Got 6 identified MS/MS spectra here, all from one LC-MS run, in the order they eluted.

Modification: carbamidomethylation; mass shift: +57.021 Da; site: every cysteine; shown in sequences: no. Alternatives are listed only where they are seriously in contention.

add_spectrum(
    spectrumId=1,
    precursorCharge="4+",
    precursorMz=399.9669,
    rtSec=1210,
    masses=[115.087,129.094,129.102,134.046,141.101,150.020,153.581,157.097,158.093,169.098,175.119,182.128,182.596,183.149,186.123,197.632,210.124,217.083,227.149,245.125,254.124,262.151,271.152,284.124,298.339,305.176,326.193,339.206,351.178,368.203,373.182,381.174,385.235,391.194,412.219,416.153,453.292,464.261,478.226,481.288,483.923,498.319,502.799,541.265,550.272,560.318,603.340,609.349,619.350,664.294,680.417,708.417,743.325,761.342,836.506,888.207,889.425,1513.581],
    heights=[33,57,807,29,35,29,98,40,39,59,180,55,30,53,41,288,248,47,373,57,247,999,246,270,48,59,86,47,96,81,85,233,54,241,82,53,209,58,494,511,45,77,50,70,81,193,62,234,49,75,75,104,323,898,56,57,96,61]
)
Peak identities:
- 175.119: y1
- 262.151: y2
- 391.194: y3
- 478.226: y4
- 664.294: y6
- 761.342: y7
- 381.174: y7++
- 271.152: b2
- 368.203: b3
- 481.288: b4
- 609.349: b5
- 305.176: b5++
- 708.417: b6
- 836.506: b7
- 502.799: b9++
- 560.318: b10++
- 158.093: y1-NH3
- 245.125: y2-NH3
- 373.182: y3-H2O
- 743.325: y7-H2O
- 550.272: y10-NH3++
- 254.124: b2-NH3
- 351.178: b3-NH3
- 464.261: b4-NH3
- 453.292: a4
- 680.417: a6
- 141.101: internal-PA-CO
- 169.098: internal-PA
- 217.083: internal-SE
- 284.124: internal-PAD
- 339.206: internal-PIQ
- 412.219: internal-KPAD
Hits:
  (carb)-ARPIQVKPADSESR (99%)

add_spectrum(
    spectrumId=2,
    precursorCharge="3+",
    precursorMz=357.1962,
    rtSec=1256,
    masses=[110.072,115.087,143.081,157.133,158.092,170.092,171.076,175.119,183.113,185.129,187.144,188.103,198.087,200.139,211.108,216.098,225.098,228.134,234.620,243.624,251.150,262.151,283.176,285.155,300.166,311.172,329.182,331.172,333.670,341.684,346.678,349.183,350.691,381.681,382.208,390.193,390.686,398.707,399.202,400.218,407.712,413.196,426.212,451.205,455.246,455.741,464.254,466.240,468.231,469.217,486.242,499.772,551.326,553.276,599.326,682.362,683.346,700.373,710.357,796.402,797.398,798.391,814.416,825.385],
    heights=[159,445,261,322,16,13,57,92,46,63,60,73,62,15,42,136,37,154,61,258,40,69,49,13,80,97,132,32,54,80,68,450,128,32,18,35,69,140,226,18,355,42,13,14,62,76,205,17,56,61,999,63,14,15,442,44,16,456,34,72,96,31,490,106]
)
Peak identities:
- 175.119: y1
- 262.151: y2
- 349.183: y3
- 486.242: y4
- 243.624: y4++
- 599.326: y5
- 300.166: y5++
- 700.373: y6
- 350.691: y6++
- 814.416: y7
- 407.712: y7++
- 464.254: y8++
- 499.772: y9++
- 143.081: b2
- 158.092: y1-NH3
- 331.172: y3-H2O
- 468.231: y4-H2O
- 469.217: y4-NH3
- 234.620: y4-H2O++
- 682.362: y6-H2O
- 683.346: y6-NH3
- 341.684: y6-H2O++
- 796.402: y7-H2O
- 398.707: y7-H2O++
- 399.202: y7-NH3++
- 455.246: y8-H2O++
- 455.741: y8-NH3++
- 115.087: a2
- 157.133: internal-AI-CO
- 185.129: internal-AI
- 188.103: internal-NT-CO
- 198.087: internal-NT-H2O
- 200.139: internal-IN-CO
- 216.098: internal-NT
- 225.098: internal-HS
- 228.134: internal-IN
- 251.150: internal-LH
- 311.172: internal-INT-H2O
- 329.182: internal-INT
- 400.218: internal-AINT
- 466.240: internal-NTLH
- 110.072: H immonium
Hits:
  AAINTLHSSR (99%)

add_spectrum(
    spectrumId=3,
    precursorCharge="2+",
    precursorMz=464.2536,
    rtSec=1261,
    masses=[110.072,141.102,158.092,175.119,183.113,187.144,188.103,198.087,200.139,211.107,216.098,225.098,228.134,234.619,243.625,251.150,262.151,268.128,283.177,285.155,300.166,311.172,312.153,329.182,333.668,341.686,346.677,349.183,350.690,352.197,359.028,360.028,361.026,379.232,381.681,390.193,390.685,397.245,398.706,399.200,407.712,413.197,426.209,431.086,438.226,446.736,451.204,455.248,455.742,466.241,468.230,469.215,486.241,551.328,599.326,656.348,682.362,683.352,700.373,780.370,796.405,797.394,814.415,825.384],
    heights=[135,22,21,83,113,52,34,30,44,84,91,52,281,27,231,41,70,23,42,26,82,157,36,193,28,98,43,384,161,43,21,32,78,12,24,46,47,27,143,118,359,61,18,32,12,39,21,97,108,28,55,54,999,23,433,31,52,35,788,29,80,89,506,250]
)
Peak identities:
- 175.119: y1
- 262.151: y2
- 349.183: y3
- 486.241: y4
- 243.625: y4++
- 599.326: y5
- 300.166: y5++
- 700.373: y6
- 350.690: y6++
- 814.415: y7
- 407.712: y7++
- 228.134: b2
- 329.182: b3
- 158.092: y1-NH3
- 468.230: y4-H2O
- 469.215: y4-NH3
- 234.619: y4-H2O++
- 682.362: y6-H2O
- 683.352: y6-NH3
- 341.686: y6-H2O++
- 796.405: y7-H2O
- 797.394: y7-NH3
- 398.706: y7-H2O++
- 399.200: y7-NH3++
- 211.107: b2-NH3
- 311.172: b3-H2O
- 312.153: b3-NH3
- 200.139: a2
- 455.248: precursor-H2O++
- 455.742: precursor-NH3++
- 188.103: internal-NT-CO
- 198.087: internal-NT-H2O
- 216.098: internal-NT
- 225.098: internal-HS
- 251.150: internal-LH
- 352.197: internal-TLH
- 466.241: internal-NTLH
- 110.072: H immonium
Hits:
  INTLHSSR (99%)

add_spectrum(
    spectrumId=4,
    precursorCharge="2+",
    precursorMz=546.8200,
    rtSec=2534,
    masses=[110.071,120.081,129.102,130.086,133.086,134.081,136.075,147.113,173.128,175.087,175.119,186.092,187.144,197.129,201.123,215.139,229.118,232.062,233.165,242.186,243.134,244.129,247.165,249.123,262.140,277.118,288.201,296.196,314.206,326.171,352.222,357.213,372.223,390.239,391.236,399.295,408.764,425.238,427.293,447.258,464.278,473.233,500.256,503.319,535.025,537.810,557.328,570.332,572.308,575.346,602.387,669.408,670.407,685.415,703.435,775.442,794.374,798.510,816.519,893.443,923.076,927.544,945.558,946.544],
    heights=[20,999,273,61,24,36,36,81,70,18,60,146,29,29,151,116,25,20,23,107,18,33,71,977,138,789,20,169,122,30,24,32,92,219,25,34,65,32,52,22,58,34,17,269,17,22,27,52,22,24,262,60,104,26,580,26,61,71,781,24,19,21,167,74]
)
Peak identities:
- 147.113: y1
- 262.140: y2
- 503.319: y4
- 602.387: y5
- 703.435: y6
- 352.222: y6++
- 816.519: y7
- 408.764: y7++
- 945.558: y8
- 277.118: b2
- 129.102: y1-H2O
- 130.086: y1-NH3
- 244.129: y2-H2O
- 372.223: y3-H2O
- 798.510: y7-H2O
- 927.544: y8-H2O
- 464.278: y8-H2O++
- 572.308: b5-H2O
- 249.123: a2
- 537.810: precursor-H2O++
- 173.128: internal-TV-CO
- 187.144: internal-LT-CO
- 197.129: internal-LT-H2O
- 201.123: internal-TV
- 215.139: internal-LT
- 242.186: internal-IK
- 243.134: internal-EL
- 296.196: internal-LTV-H2O
- 314.206: internal-LTV
- 357.213: internal-IKD
- 427.293: internal-LTVI
- 120.081: F immonium
Hits:
  FELTVIKDK (99%)

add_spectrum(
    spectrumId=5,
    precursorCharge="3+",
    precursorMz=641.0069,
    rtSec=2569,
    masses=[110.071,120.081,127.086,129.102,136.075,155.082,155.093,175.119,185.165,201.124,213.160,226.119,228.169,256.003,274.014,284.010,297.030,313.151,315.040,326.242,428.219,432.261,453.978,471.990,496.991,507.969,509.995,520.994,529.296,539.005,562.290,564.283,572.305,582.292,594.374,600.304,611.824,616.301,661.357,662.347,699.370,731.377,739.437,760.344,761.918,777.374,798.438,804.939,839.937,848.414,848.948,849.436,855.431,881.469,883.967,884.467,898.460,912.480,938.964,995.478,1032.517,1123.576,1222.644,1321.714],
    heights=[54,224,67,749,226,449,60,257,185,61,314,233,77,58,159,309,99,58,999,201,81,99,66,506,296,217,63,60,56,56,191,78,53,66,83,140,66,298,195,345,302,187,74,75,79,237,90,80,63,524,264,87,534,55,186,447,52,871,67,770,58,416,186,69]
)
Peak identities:
- 175.119: y1
- 432.261: y3
- 662.347: y5
- 777.374: y6
- 848.414: y7
- 995.478: y8
- 1123.576: y9
- 562.290: y9++
- 1222.644: y10
- 611.824: y10++
- 1321.714: y11
- 661.357: y11++
- 804.939: y14++
- 883.967: y16++
- 912.480: y17++
- 155.082: b2
- 226.119: b3
- 313.151: b4
- 600.304: b7
- 699.370: b8
- 798.438: b9
- 760.344: y6-NH3
- 839.937: y15-NH3++
- 582.292: b7-H2O
- 127.086: a2
- 572.305: a7
- 185.165: internal-LV-CO
- 201.124: internal-SL
- 213.160: internal-LV
- 228.169: internal-VK
- 120.081: F immonium
Hits:
  PGASSSLVVKFADTEKER (99%)

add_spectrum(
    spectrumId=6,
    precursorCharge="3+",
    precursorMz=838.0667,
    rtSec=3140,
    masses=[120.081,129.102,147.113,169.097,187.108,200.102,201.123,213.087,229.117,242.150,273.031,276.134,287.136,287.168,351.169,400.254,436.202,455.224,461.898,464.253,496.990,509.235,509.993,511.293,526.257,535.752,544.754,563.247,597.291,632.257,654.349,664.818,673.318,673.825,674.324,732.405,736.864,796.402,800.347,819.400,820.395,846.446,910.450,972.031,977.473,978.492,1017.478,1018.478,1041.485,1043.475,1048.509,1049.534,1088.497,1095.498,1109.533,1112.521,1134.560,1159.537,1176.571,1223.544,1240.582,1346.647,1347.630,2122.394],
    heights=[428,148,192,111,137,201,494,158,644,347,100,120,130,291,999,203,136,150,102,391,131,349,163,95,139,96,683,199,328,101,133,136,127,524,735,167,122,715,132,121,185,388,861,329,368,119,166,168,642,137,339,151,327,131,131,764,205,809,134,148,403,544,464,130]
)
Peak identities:
- 147.113: y1
- 351.169: y3
- 464.253: y4
- 796.402: y7
- 910.450: y8
- 1041.485: y9
- 1112.521: y10
- 1240.582: y11
- 187.108: b2
- 563.247: b5
- 1088.497: b11
- 1159.537: b12
- 129.102: y1-H2O
- 400.254: y4-CH4SO
- 732.405: y7-CH4SO
- 846.446: y8-CH4SO
- 1095.498: y10-NH3
- 1223.544: y11-NH3
- 169.097: b2-H2O
- 200.102: internal-AQ
- 242.150: internal-IQ
- 276.134: internal-FQ
- 287.136: internal-SAQ
- 455.224: internal-PASAQ
- 120.081: F immonium
Hits:
  VSFDNPASAQAAIQAMNGFQIGM(ox)K (99%)

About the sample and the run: The material is from Homo sapiens. The experiment used HCD for fragmentation.